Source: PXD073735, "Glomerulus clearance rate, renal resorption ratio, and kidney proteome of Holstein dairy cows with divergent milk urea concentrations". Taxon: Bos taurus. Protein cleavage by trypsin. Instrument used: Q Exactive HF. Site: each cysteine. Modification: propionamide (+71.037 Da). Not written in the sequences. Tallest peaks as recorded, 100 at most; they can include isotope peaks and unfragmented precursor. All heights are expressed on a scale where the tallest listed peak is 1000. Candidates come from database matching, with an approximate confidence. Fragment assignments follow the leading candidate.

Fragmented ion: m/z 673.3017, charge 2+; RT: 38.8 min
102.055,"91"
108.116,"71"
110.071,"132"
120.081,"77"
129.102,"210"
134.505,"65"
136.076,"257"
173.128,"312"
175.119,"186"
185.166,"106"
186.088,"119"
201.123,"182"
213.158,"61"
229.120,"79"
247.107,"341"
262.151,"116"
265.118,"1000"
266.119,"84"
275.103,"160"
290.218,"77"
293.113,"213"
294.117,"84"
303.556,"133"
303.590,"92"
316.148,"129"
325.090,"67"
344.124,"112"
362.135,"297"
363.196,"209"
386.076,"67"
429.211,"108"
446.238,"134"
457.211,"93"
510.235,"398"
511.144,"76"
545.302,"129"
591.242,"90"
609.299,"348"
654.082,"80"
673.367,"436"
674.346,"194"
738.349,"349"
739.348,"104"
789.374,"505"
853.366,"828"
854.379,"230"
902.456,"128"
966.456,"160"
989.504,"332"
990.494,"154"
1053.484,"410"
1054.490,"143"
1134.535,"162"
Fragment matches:
175.119	y1 +R
262.151	y2 +S
363.196	y3 +T
510.235	y4 +M(ox)
609.299	y5 +V
738.349	y6 +E
853.366	y7 +D
966.456	y8 +L
1053.484	y9 +S
293.113	b2 +EY
446.238	y4-CH4SO
545.302	y5-CH4SO
674.346	y6-CH4SO
789.374	y7-CH4SO
902.456	y8-CH4SO
275.103	b2-H2O
362.135	b3-H2O
102.055	a1
265.118	a2
173.128	SL-CO internal
201.123	SL internal
229.120	LD internal
316.148	SLD internal
136.076	Y immonium
266.119	a2 M+1
294.117	b2 M+1
739.348	y6 M+1
1054.490	y9 M+1
Sequence: EYSLDEVM(ox)TSR
Chance of being right: 99%
Monoisotopic mass: 1344.5867 Da
Bonds covered: 9 of 10
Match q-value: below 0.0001
From protein: Sterol carrier protein 2 (SCP2, P07857)
Residues: 202-212